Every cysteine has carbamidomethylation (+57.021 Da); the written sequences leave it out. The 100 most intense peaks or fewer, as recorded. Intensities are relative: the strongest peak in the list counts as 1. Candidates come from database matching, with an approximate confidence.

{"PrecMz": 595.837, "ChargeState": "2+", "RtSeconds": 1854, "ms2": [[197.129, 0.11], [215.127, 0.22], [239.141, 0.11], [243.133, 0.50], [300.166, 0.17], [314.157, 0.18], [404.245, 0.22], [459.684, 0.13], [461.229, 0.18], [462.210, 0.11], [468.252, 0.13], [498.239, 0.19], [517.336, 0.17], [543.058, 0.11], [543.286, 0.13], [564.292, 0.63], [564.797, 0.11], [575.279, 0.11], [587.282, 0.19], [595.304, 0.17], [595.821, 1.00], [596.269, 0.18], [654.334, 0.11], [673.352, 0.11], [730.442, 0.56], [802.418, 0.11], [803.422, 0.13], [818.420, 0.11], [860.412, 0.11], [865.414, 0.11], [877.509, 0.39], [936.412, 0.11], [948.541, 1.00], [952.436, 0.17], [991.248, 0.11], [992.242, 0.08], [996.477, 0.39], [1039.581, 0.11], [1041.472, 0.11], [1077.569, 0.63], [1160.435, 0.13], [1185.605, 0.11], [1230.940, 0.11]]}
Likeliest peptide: IEAFGGVLGVTK (confidence 99%)
Mods: none
Chemical formula: C55H91N13O16
Calculated monoisotopic mass: 1189.6707 Da
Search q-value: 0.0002
Precursor neutral mass: 1189.659 Da
Identified fragments:
* 243.13 = b2
* 404.25 = y4
* 461.23 = b4
* 517.34 = y5
* 575.28 = b6
* 730.44 = y8
* 877.51 = y9
* 948.54 = y10
* 1077.57 = y11

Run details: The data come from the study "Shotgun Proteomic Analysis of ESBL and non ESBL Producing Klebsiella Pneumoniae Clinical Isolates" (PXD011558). Organism(s): Klebsiella pneumoniae subsp. pneumoniae KP5-1. Proteins reduced with DTT, alkylated with iodoacetamide and digested overnight with trypsin at 37°C; analysed by shotgun LC-MS/MS on a TripleTOF 5600. Digest: trypsin. Data acquired on TripleTOF 5600.